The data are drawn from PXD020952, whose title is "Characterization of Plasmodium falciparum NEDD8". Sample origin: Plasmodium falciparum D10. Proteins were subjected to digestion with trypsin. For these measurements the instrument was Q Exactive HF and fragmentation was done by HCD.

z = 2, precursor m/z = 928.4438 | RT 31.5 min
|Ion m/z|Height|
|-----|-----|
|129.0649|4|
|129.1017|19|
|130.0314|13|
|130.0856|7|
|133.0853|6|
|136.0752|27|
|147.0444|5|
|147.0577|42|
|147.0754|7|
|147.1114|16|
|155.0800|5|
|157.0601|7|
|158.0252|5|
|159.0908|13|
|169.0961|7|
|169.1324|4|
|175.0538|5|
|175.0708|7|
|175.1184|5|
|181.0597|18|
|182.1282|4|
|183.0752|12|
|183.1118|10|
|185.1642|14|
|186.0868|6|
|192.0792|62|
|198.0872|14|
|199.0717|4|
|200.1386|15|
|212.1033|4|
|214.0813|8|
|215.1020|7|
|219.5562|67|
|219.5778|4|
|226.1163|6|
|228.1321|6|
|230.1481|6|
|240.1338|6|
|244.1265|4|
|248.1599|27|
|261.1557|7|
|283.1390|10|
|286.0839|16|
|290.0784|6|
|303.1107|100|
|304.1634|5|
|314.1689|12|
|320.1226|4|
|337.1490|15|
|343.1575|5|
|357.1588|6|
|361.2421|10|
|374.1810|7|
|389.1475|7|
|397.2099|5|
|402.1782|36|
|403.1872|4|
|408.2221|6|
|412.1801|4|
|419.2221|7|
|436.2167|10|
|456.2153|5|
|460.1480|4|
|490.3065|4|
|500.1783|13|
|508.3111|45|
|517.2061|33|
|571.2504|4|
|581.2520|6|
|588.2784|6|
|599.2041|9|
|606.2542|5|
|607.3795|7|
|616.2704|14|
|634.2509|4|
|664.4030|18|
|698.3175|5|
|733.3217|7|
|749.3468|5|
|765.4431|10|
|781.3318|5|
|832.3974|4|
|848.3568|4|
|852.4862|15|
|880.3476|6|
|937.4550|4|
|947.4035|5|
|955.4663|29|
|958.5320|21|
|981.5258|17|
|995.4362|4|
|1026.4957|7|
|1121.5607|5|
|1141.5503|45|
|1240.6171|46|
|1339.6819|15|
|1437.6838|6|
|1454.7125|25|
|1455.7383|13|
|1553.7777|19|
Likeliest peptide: C[Propionamide]QVDVVC[Carbamidomethyl]ESTGVFLTK
Confidence in the match: 0.40
Observed mass: 1854.873 Da
Identified fragments: 129.10 -> y1-H2O | 130.09 -> y1-NH3 | 147.06 -> a1 | 147.11 -> y1 | 200.14 -> int QV-CO | 215.10 -> int VD | 228.13 -> int QV | 230.15 -> y2-H2O | 248.16 -> y2 | 286.08 -> b2-NH3 | 290.08 -> int C[Carbamidomethyl]E | 303.11 -> b2 | 304.16 -> int GVF | 314.17 -> int VDV | 343.16 -> int QVD | 361.24 -> y3 | 374.18 -> a3 | 389.15 -> int VC[Carbamidomethyl]E | 402.18 -> b3 | 490.31 -> y4-H2O | 500.18 -> b4-NH3 | 508.31 -> y4 | 517.21 -> b4 | 588.28 -> a5 | 607.38 -> y5 | 616.27 -> b5 | 664.40 -> y6 | 698.32 -> b6-NH3 | 765.44 -> y7 | 852.49 -> y8 | 981.53 -> y9 | 1141.55 -> y10 | 1240.62 -> y11 | 1339.68 -> y12 | 1437.68 -> y13-NH3 | 1454.71 -> y13 | 1553.78 -> y14